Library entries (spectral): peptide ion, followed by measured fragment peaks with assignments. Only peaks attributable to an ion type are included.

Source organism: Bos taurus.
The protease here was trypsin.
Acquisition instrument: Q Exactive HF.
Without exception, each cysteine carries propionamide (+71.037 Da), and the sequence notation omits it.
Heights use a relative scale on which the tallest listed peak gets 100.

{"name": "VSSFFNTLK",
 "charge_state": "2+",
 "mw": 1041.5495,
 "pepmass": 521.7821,
 "ions": [[84.081,6,"imm(K-NH3)"],[86.097,64,"imm(L/I)"],[87.055,3,"imm(N)"],[120.081,29,"imm(F)"],[129.102,17,"y1-H2O"],[130.086,8,"y1-NH3"],[147.076,6,"internal-SS-CO"],[147.112,14,"y1"],[159.113,100,"a2"],[169.097,16,"b2-H2O"],[175.071,4,"internal-SS"],[187.107,66,"b2"],[207.113,23,"internal-SF-CO"],[216.097,4,"internal-NT"],[217.097,4,"internal-SF-H2O"],[235.107,10,"internal-SF"],[256.129,19,"b3-H2O"],[260.196,9,"y2"],[262.117,6,"internal-FN"],[267.147,3,"internal-FF-CO"],[295.144,4,"internal-FF"],[361.243,12,"y3"],[363.165,6,"internal-FNT"],[385.213,6,"y6++"],[419.725,8,"y7-H2O++"],[475.288,22,"y4"],[622.354,62,"y5"],[769.421,23,"y6"],[838.445,6,"y7-H2O"],[856.455,52,"y7"],[943.487,50,"y8"]]}
Conf.: secure

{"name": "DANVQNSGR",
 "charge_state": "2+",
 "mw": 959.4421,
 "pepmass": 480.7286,
 "ions": [[72.081,17,"imm(V)"],[87.056,60,"imm(N)"],[88.040,58,"a1"],[159.076,81,"a2"],[175.118,23,"y1"],[187.072,62,"b2"],[301.113,73,"b3"],[319.174,12,"y3"],[433.214,53,"y4"],[543.264,14,"y5-H2O"],[544.252,23,"y5-NH3"],[561.276,100,"y5"],[660.344,30,"y6"],[757.357,13,"y7-NH3"],[774.389,13,"y7"]]}
Conf.: secure